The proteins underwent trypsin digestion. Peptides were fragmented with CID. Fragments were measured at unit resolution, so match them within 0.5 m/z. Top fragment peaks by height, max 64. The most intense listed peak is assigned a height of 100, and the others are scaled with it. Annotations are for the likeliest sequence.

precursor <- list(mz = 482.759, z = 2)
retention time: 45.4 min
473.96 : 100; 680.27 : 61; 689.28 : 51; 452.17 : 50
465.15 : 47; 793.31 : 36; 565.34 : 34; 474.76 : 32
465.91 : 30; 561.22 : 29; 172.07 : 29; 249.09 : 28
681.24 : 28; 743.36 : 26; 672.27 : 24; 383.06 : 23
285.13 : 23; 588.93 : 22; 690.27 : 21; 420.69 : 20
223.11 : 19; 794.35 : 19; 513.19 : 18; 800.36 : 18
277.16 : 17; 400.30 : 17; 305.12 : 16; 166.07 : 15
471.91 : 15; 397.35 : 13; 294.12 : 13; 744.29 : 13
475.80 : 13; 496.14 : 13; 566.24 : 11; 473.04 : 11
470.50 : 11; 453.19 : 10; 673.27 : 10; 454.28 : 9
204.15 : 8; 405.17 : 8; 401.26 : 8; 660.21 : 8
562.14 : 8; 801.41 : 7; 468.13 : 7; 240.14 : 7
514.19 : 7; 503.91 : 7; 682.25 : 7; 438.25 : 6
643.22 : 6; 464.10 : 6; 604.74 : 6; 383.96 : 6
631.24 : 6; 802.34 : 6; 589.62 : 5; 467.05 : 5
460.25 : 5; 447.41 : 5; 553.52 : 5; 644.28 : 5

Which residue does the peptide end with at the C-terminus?
That is lysine (K).

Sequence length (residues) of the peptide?
It contains 9 residues.

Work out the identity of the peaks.
204.15: y2 +GK
305.12: y3 +T
452.17: y4 +F
565.34: y5 +I
680.27: y6 +D
793.31: y7 +L
397.35: y7^2+
172.07: b2 +GN
285.13: b3 +L
513.19: b5 +DI
660.21: b6 +F
383.06: b4-17
496.14: b5-17
643.22: b6-17
743.36: b7-18
800.36: b8-18
473.96: precursor-18^2+
383.96: b4-17 isotope
453.19: y4 isotope
514.19: b5 isotope
566.24: y5 isotope
681.24: y6 isotope
794.35: y7 isotope

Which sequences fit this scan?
{"GNLDIFTGK": "99%"}